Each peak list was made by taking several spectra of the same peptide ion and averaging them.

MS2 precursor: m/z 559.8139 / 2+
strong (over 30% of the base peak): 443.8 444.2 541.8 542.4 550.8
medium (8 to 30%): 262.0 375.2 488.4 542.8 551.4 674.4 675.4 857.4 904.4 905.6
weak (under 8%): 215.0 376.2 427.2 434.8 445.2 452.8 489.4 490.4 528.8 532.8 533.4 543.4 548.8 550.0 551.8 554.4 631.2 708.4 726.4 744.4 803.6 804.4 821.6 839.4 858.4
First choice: LTTEWLLSR (confident, 99%)
PTMs: none; Calculated mass: 1117.6132 Da; Cleavages seen: 5 of 8
Annotation:
262.0: y2
375.2: y3
488.4: y4
674.4: y5
904.4: y7
452.8: y7^2+
215.0: b2
445.2: b4
631.2: b5
744.4: b6
857.4: b7
443.8: y7-18^2+
427.2: b4-18
726.4: b6-18
839.4: b7-18
550.8: precursor-18^2+
376.2: y3 iso1
489.4: y4 iso1
675.4: y5 iso1
858.4: b7 iso1
905.6: y7 iso1

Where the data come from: The sample was taken from Danio rerio. Method used for fragmentation: CID. Fragments were measured at unit resolution, so match them within 0.5 m/z.